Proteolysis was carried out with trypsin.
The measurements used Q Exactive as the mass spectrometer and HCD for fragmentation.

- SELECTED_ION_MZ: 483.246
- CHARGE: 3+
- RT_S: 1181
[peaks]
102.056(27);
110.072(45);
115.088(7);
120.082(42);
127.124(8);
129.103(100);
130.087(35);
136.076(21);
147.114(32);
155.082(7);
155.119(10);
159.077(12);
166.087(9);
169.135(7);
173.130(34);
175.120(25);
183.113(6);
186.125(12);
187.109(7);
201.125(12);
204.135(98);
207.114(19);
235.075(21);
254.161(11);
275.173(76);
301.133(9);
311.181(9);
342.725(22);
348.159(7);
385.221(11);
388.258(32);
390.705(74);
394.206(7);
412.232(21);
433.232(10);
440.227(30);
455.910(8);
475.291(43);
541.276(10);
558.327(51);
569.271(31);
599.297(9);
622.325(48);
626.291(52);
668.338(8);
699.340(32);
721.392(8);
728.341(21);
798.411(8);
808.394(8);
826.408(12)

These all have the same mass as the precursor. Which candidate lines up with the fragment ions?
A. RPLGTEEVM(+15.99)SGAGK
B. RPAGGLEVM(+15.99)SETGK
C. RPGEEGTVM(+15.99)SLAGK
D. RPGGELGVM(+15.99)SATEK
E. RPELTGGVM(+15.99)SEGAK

The answer is C, RPGEEGTVM(+15.99)SLAGK.

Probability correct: 99%
Marked peaks: imm E at 102.056 | y1-H2O at 129.103 | y1-NH3 at 130.087 | y1 at 147.114 | internal PG at 155.082 | internal GT at 159.077 | internal TV-CO at 173.130 | internal TV-H2O at 183.113 | y2-H2O at 186.125 | y2-NH3 at 187.109 | internal TV at 201.125 | y2 at 204.135 | internal M(+15.99)S at 235.075 | b2 at 254.161 | y3 at 275.173 | b3 at 311.181 | internal TVM(+15.99) at 348.159 | y4 at 388.258 | a4 at 412.232 | b4 at 440.227 | y5 at 475.291 | a5 at 541.276 | y6-CH4SO at 558.327 | b5 at 569.271 | y6 at 622.325 | b6 at 626.291 | y7 at 721.392 | a8 at 798.411 | b8-H2O at 808.394 | b8 at 826.408